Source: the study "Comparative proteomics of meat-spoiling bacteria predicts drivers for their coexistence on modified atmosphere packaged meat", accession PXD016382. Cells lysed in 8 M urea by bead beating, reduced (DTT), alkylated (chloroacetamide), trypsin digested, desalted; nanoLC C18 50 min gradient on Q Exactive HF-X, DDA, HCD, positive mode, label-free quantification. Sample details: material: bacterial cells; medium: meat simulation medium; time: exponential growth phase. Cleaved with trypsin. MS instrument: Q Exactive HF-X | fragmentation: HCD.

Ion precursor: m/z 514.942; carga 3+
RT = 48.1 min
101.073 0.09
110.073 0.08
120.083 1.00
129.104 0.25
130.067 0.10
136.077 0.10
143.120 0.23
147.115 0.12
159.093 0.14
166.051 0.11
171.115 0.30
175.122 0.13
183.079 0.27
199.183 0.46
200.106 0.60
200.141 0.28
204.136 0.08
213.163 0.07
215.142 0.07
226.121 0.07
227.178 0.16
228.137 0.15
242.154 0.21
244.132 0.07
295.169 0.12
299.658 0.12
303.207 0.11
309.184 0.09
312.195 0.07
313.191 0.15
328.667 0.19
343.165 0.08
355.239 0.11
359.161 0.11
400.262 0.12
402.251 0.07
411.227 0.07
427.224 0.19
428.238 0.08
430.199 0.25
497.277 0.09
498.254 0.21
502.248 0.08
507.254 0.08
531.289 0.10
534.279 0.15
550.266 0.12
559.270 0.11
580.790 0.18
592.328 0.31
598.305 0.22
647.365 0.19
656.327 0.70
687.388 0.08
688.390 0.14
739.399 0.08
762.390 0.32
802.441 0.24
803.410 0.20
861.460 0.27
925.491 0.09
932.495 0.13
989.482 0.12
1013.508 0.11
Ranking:
1. AQIIQWFPGHM(ox)AK - 99%
Formula: C72H107N19O17S; Calculated mass: 1541.7813 Da; Explained intensity: 41%; Cleavages seen: 7 of 12; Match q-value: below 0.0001; Residues the ladder does not order: A1-Q2, I4-Q5, W6-F7, H10-A12
Explained peaks:
- Q immonium, 101.07
- H immonium, 110.07
- F immonium, 120.08
- y(1)-H2O, 129.10
- y(1), 147.12
- W immonium, 159.09
- b(2)-NH3, 183.08
- b(2), 200.11
- y(2)-H2O, 200.14
- b(3), 313.19
- y(6)++, 328.67
- internal QII, 355.24
- y(4), 502.25
- y(5), 559.27
- y(6)-CH4SO, 592.33
- y(6), 656.33
- y(7)-CH4SO, 739.40
- y(8), 989.48